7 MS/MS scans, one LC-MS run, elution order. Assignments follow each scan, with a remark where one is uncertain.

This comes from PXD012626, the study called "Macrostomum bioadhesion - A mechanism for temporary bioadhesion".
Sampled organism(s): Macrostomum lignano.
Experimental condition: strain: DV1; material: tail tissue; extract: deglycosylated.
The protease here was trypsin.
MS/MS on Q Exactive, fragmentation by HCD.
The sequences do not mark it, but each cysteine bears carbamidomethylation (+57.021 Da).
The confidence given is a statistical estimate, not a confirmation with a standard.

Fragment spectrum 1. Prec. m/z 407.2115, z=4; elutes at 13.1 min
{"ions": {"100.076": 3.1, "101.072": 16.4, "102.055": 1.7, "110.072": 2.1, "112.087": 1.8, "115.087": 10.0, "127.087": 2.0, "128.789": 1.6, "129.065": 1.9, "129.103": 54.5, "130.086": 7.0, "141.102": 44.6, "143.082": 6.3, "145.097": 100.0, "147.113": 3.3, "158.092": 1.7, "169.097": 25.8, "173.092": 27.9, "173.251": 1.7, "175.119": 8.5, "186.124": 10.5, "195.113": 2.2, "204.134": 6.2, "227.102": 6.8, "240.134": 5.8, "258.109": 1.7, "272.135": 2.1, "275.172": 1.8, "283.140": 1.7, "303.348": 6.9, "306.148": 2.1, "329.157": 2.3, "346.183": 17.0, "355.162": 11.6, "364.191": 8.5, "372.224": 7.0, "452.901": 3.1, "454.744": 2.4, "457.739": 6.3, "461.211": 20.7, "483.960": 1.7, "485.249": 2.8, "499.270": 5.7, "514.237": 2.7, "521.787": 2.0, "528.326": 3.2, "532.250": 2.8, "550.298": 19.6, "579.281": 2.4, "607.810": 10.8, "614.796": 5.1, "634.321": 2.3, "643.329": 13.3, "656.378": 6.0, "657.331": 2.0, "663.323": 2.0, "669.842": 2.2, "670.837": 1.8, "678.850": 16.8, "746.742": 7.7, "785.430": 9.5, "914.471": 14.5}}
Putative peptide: TAPAAN(deam)GKEEQRPAGK, probability 0.99
Monoisotopic mass: 1624.8169 Da
Precursor error: -0.0 ppm
Share of listed intensity explained: 80%
Identified fragments:
  147.113 y1
  204.134 y2
  275.172 y3
  372.224 y4
  528.326 y5
  656.378 y6
  785.430 y7
  914.471 y8
  457.739 y8^2+
  521.787 y9^2+
  550.298 y10^2+
  607.810 y11^2+
  643.329 y12^2+
  678.850 y13^2+
  452.901 y13^3+
  485.249 y14^3+
  364.191 y14^4+
  173.092 b2
  129.103 y1-18
  130.086 y1-17
  186.124 y2-18
  634.321 y12-18^2+
  669.842 y13-18^2+
  145.097 a2
  115.087 int. AA-28
  129.065 int. AG
  141.102 int. AP-28
  143.082 int. AA
  169.097 int. AP
  240.134 int. APA
  258.109 int. EQ
  355.162 int. PAAN(deam)
  101.072 Q immonium
  102.055 E immonium
  112.087 R-17 immonium

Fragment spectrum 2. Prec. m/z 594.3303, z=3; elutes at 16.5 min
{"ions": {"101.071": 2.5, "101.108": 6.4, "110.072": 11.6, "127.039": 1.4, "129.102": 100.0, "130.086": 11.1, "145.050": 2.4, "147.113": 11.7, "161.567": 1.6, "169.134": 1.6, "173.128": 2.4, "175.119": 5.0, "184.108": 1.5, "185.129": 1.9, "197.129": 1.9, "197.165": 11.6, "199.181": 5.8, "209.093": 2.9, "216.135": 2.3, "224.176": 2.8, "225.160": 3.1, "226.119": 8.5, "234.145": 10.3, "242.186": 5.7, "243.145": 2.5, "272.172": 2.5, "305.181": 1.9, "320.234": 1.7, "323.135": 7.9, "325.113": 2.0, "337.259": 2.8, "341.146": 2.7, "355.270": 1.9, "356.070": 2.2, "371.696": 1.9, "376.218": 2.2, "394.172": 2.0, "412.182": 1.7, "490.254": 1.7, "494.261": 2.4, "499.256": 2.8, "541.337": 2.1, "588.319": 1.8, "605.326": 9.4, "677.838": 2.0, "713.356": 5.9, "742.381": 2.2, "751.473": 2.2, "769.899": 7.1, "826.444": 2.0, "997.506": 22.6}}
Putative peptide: KLIADNKPSAHGATAASK isolated at M+1, probability 0.99
Monoisotopic mass: 1778.9639 Da
Share of listed intensity explained: 76%
Identified fragments:
  147.113 y1
  234.145 y2
  305.181 y3
  376.218 y4
  605.326 y7
  742.381 y8
  371.696 y8^2+
  997.506 y11
  499.256 y11^2+
  677.838 y14^2+
  713.356 y15^2+
  769.899 y16^2+
  826.444 y17^2+
  242.186 b2
  355.270 b3
  541.337 b5
  129.102 y1-18
  130.086 y1-17
  216.135 y2-18
  490.254 y11-18^2+
  224.176 b2-18
  225.160 b2-17
  337.259 b3-18
  169.134 b3-18^2+
  101.108 a1
  185.129 int. IA
  243.145 int. NK
  110.072 H immonium

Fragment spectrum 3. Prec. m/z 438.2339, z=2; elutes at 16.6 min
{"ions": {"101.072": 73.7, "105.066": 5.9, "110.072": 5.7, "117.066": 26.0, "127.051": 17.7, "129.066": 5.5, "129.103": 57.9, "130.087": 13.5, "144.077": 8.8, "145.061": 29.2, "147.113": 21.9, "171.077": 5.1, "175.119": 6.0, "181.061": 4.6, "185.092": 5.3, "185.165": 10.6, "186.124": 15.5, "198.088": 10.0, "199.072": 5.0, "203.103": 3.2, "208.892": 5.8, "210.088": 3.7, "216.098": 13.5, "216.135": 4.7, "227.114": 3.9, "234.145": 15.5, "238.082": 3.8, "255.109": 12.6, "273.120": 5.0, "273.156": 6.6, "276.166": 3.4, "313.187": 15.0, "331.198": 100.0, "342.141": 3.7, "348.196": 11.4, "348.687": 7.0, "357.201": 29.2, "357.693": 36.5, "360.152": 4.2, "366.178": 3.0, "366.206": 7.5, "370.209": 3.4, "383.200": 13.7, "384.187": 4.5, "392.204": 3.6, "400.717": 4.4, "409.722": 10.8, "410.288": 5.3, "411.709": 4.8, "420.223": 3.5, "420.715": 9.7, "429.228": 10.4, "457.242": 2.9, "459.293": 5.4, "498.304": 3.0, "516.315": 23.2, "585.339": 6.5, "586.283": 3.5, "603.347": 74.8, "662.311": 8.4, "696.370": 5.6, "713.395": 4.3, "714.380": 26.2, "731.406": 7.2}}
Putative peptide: GSQSGKPSK, probability 0.99
Monoisotopic mass: 874.4508 Da
Precursor error: +2.7 ppm
Share of listed intensity explained: 81%
Identified fragments:
  147.113 y1
  234.145 y2
  331.198 y3
  459.293 y4
  516.315 y5
  603.347 y6
  731.406 y7
  366.206 y7^2+
  409.722 y8^2+
  145.061 b2
  273.120 b3
  360.152 b4
  129.103 y1-18
  130.087 y1-17
  216.135 y2-18
  313.187 y3-18
  498.304 y5-18
  585.339 y6-18
  713.395 y7-18
  714.380 y7-17
  357.201 y7-18^2+
  357.693 y7-17^2+
  400.717 y8-18^2+
  127.051 b2-18
  255.109 b3-18
  342.141 b4-18
  117.066 a2
  429.228 precursor-18^2+
  185.092 int. PS
  186.124 int. GK
  198.088 int. SQ-18
  216.098 int. SQ
  273.156 int. SGK
  370.209 int. SGKP
  101.072 Q immonium

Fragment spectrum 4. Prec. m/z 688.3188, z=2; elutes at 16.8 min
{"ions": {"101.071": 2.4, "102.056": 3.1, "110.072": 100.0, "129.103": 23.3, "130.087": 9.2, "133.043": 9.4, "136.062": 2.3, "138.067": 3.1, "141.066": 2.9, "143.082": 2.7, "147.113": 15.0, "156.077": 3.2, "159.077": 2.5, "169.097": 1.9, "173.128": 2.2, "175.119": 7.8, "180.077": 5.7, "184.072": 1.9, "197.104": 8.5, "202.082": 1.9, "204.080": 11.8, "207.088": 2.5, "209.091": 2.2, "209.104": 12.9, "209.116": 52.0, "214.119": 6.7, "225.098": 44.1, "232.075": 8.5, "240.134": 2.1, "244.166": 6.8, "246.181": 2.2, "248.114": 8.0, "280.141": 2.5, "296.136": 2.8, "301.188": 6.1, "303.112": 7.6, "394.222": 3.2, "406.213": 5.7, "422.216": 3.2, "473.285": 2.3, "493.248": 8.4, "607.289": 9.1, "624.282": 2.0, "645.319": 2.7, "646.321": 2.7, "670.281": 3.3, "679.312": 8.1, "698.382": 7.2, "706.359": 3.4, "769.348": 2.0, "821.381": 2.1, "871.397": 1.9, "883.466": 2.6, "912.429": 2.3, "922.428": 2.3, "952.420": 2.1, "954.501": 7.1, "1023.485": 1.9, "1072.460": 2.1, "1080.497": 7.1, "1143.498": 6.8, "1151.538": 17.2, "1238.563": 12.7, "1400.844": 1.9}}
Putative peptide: HSAGTTDVNSCVK, probability 0.99
Monoisotopic mass: 1374.6198 Da
Precursor error: +2.4 ppm
Share of listed intensity explained: 61%
Identified fragments:
  147.113 y1
  246.181 y2
  406.213 y3
  493.248 y4
  607.289 y5
  706.359 y6
  821.381 y7
  922.428 y8
  1023.485 y9
  1080.497 y10
  1151.538 y11
  1238.563 y12
  225.098 b2
  296.136 b3
  670.281 b7
  769.348 b8
  129.103 y1-18
  130.087 y1-17
  207.088 b2-18
  952.420 b10-18
  197.104 a2
  679.312 precursor-18^2+
  141.066 int. SA-18
  159.077 int. SA
  184.072 int. NS-18
  202.082 int. NS
  214.119 int. VN
  110.072 H immonium
  133.043 C(cam) immonium

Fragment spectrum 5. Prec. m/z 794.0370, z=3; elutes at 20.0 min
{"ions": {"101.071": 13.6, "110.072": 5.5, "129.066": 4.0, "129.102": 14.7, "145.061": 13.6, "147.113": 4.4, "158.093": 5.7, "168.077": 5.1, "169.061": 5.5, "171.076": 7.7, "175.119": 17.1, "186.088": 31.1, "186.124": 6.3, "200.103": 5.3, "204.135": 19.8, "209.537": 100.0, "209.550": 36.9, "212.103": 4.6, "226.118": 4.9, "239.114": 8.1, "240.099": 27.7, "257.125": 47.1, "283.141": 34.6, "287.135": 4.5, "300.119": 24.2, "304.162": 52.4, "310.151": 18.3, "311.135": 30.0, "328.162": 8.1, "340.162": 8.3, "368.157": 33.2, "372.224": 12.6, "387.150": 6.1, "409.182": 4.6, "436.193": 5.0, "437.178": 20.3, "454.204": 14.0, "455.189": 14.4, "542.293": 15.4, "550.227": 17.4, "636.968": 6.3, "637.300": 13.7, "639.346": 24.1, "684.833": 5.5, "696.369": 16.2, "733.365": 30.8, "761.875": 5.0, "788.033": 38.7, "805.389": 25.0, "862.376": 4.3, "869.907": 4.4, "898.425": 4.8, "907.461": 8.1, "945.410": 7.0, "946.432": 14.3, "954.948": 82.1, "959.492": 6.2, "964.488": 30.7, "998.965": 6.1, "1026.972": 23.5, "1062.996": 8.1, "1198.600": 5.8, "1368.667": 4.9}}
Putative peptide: QGAAGSP(ox)GESGPP(ox)GPHGPNGPP(ox)GPAGK, probability 0.75
Identified fragments:
  147.113 y1
  204.135 y2
  372.224 y4
  542.293 y6
  639.346 y7
  696.369 y8
  907.461 y10
  964.488 y11
  1198.600 y13
  1368.667 y15
  684.833 y15^2+
  733.365 y16^2+
  761.875 y17^2+
  805.389 y18^2+
  869.907 y19^2+
  898.425 y20^2+
  954.948 y21^2+
  1026.972 y23^2+
  186.088 b2
  257.125 b3
  328.162 b4
  129.102 y1-18
  186.124 y2-18
  946.432 y21-17^2+
  168.077 b2-18
  169.061 b2-17
  239.114 b3-18
  240.099 b3-17
  310.151 b4-18
  311.135 b4-17
  368.157 b5-17
  454.204 b6-18
  455.189 b6-17
  862.376 b20-18^2+
  101.071 a1
  158.093 a2
  788.033 precursor-18^3+
  129.066 int. GA
  145.061 int. GS
  171.076 int. P(ox)G
  200.103 int. GAA
  212.103 int. PN
  226.118 int. GPA
  283.141 int. GPAG
  287.135 int. AAGS
  300.119 int. P(ox)GE
  387.150 int. SP(ox)GE
  110.072 H immonium

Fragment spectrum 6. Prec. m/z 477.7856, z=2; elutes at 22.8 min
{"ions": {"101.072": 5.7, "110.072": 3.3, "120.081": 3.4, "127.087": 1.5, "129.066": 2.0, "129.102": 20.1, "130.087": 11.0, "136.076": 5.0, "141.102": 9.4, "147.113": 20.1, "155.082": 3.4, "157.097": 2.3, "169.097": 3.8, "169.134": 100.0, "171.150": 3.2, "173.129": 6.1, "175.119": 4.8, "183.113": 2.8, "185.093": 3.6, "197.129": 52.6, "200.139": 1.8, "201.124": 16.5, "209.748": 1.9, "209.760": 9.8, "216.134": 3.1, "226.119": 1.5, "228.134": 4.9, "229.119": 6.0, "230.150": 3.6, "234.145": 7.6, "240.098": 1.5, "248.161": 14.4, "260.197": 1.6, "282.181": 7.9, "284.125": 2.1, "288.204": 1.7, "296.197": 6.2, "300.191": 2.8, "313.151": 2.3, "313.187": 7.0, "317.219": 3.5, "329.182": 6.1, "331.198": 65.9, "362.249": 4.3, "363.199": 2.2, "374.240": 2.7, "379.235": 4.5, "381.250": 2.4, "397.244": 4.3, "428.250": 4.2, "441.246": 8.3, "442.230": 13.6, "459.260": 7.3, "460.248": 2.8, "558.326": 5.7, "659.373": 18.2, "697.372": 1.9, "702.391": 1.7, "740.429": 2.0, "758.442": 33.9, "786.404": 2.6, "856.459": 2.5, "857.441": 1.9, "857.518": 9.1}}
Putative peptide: PVVTVQPSK, probability 0.99
Monoisotopic mass: 953.5546 Da
Precursor error: +2.2 ppm
Share of listed intensity explained: 81%
Identified fragments:
  147.113 y1
  234.145 y2
  331.198 y3
  459.260 y4
  558.326 y5
  659.373 y6
  758.442 y7
  857.518 y8
  197.129 b2
  296.197 b3
  397.244 b4
  129.102 y1-18
  130.087 y1-17
  216.134 y2-18
  313.187 y3-18
  441.246 y4-18
  442.230 y4-17
  740.429 y7-18
  379.235 b4-18
  169.134 a2
  157.097 int. PS-28
  173.129 int. VT-28
  183.113 int. VT-18
  185.093 int. PS
  200.139 int. VQ-28
  201.124 int. VT
  226.119 int. QP
  228.134 int. VQ
  282.181 int. VVT-18
  300.191 int. VVT
  313.151 int. QPS
  329.182 int. TVQ
  428.250 int. VTVQ
  101.072 Q immonium

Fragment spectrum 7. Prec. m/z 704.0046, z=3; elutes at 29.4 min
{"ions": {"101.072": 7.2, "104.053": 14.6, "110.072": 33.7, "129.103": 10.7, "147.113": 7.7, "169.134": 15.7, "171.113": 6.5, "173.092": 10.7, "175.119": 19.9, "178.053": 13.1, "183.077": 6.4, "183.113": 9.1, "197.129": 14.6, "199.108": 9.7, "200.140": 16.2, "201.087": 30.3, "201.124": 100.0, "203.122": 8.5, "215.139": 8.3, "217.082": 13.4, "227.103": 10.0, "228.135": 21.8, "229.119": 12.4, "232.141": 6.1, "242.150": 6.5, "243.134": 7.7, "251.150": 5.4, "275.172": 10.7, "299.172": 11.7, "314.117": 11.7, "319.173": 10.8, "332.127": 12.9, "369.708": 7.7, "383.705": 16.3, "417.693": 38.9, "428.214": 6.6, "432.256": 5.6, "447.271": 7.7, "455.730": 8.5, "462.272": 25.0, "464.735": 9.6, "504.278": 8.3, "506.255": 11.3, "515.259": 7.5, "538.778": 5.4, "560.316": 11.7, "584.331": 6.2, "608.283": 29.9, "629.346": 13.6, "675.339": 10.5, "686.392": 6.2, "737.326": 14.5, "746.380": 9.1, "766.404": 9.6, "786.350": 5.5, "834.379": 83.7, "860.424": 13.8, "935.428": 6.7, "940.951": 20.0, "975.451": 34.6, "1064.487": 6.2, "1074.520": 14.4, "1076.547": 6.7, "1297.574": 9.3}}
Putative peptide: DLPVLHHSSSTTPESCVSR isolated at M+1, probability 0.90
Monoisotopic mass: 2107.9957 Da
Share of listed intensity explained: 41%
Identified fragments:
  175.119 y1
  608.283 y5
  737.326 y6
  834.379 y7
  417.693 y7^2+
  935.428 y8
  1297.574 y12
  786.350 y14^2+
  940.951 y17^2+
  229.119 b2
  201.124 a2
  447.271 int. PVLH
  584.331 int. PVLHH
  110.072 H immonium